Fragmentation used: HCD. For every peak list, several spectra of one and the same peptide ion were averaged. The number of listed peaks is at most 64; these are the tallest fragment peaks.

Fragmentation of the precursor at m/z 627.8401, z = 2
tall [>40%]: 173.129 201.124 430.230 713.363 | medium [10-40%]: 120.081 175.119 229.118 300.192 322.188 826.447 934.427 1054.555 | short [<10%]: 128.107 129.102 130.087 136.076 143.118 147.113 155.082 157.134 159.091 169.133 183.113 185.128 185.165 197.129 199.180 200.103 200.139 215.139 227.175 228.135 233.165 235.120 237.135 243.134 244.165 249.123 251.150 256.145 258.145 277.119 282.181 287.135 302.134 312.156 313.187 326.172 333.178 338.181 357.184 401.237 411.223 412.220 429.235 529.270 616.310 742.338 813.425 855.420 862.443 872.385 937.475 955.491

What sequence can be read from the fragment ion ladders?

Since the precursor at m/z 627.8401 has charge 2+, its neutral mass is 1253.666 Da.

Beginning at water plus a proton (19.018), read the y ions from the C-terminus:
y1 147.113: +128.095 = K
y? 333.178: +186.065 = a gap that fits W, or A + D, or E + G (order open)
y? 430.230: +97.052 = P
y? 616.310: +186.080 = W
y? 713.363: +97.053 = P
y? 826.447: +113.084 = L/I
y? 955.491: +129.044 = E
y? 1054.555: +99.064 = V
Mass difference, last y ion to MH+: 200.12 = a gap that fits L/I + S, or T + V (order open)

In the b series, reading runs from the N-terminus and begins at a proton (1.007):
b2 201.124: +200.117 = a gap that fits L/I + S, or T + V (order open)
b3 300.192: +99.068 = V
b4 429.235: +129.043 = E

These singly charged ions give only part of the sequence: [200.117 Da]VELPWP[186.065 Da]K. Leu and Ile weigh the same, so both are written L.

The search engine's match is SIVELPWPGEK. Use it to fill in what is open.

Gap 200.117 -> SI (200.116)
Gap 186.065 -> GE (186.064)
The peptide's calculated mass is 1253.666 Da.

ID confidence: 0.99
Identified fragments:
147.113 y1
333.178 y3
430.230 y4
616.310 y5
713.363 y6
357.184 y6++
826.447 y7
955.491 y8
1054.555 y9
201.124 b2
300.192 b3
429.235 b4
129.102 y1-H2O
130.087 y1-NH3
258.145 y2-H2O
412.220 y4-H2O
937.475 y8-H2O
183.113 b2-H2O
282.181 b3-H2O
411.223 b4-H2O
173.129 a2
401.237 a4
155.082 internal PG
215.139 internal EL-CO
229.118 internal VE
243.134 internal EL
159.091 immonium W